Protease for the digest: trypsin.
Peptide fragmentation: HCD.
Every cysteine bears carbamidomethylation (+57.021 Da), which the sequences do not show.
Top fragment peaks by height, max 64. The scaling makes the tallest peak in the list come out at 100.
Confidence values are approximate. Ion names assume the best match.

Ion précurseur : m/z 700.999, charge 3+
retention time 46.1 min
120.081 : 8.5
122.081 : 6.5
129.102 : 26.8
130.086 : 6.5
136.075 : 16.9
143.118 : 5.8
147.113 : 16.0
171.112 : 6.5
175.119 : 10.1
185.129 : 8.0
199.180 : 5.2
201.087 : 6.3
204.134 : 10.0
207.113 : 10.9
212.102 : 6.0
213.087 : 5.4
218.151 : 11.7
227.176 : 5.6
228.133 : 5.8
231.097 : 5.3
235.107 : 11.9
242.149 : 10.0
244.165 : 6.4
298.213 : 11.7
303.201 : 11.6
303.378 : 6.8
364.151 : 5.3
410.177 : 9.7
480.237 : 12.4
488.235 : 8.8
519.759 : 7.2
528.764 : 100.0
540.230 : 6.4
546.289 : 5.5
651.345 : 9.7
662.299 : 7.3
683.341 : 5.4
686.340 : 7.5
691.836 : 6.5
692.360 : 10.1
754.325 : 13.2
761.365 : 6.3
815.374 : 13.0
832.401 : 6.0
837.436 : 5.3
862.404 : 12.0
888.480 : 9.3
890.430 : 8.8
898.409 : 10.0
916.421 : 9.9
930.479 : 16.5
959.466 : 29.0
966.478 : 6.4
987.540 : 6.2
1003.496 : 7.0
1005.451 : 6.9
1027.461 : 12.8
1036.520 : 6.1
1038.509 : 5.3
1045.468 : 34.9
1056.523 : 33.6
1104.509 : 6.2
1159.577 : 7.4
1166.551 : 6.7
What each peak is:
| m/z | ion |
|---|---|
| 147.113 | y1 +K |
| 204.134 | y2 +G |
| 303.201 | y3 +V |
| 662.299 | y6 +DED |
| 761.365 | y7 +V |
| 959.466 | y9 +PT |
| 480.237 | y9++ |
| 1056.523 | y10 +P |
| 528.764 | y10++ |
| 488.235 | b4 |
| 686.340 | b6 +PT |
| 815.374 | b7 +E |
| 916.421 | b8 +T |
| 1045.468 | b9 +E |
| 129.102 | y1-H2O |
| 130.086 | y1-NH3 |
| 1038.509 | y10-H2O |
| 519.759 | y10-H2O++ |
| 898.409 | b8-H2O |
| 1027.461 | b9-H2O |
| 213.087 | internal TE-H2O |
| 231.097 | internal TE |
Matches: {"KTEEPTETEPPTVDEDVGK": "confident, 99%"}
PTMs: none; Monoisotopic mass: 2099.9746 Da; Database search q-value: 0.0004; Protein match: Endoplasmin (Hsp90b1, A0A2B4RPD3); Protein positions: 26-44; Protein's organism: Stylophora pistillata; Precursor neutral mass: 2099.975 Da; Order not shown by the fragments: K1-E4, P5-T6, P11-T12, D14-D16